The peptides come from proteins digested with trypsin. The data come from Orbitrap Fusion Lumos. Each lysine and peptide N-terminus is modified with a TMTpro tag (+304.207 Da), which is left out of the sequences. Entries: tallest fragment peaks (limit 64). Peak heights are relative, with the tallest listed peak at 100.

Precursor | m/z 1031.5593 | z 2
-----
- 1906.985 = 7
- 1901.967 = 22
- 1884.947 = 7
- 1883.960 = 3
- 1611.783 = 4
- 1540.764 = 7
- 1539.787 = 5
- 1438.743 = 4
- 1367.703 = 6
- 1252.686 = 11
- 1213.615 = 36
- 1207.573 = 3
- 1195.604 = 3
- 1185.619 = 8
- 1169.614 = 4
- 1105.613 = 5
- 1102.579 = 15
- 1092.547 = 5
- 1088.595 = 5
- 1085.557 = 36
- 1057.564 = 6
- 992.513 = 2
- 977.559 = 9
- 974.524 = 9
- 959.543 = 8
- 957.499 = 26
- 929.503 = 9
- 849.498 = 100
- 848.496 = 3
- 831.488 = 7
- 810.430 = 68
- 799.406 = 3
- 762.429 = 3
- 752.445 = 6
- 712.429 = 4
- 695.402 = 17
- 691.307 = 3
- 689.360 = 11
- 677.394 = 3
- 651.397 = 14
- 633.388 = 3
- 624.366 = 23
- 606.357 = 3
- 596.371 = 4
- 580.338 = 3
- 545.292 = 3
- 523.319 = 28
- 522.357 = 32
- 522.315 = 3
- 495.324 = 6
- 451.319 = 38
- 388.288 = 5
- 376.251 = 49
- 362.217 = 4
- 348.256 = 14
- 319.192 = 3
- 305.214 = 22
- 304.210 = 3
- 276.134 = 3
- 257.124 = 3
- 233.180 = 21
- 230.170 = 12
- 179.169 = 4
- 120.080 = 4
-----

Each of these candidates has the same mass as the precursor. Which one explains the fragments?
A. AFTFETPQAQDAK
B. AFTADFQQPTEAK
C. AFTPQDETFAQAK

Answer B: AFTADFQQPTEAK.

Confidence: near certain, 99%
Ions assigned: 451.319 -> y1 | 522.357 -> y2 | 651.397 -> y3 | 752.445 -> y4 | 849.498 -> y5 | 977.559 -> y6 | 1105.613 -> y7 | 1252.686 -> y8 | 1367.703 -> y9 | 1438.743 -> y10 | 1539.787 -> y11 | 376.251 -> b1 | 523.319 -> b2 | 624.366 -> b3 | 695.402 -> b4 | 810.430 -> b5 | 957.499 -> b6 | 1085.557 -> b7 | 1213.615 -> b8 | 1540.764 -> b11 | 1611.783 -> b12 | 633.388 -> y3-18 | 831.488 -> y5-18 | 959.543 -> y6-18 | 1088.595 -> y7-17 | 606.357 -> b3-18 | 677.394 -> b4-18 | 1195.604 -> b8-18 | 348.256 -> a1 | 495.324 -> a2 | 596.371 -> a3 | 929.503 -> a6 | 1057.564 -> a7 | 1185.619 -> a8 | 257.124 -> internal QQ | 276.134 -> internal FQ | 120.080 -> imm. F | 305.214 -> cleaved tag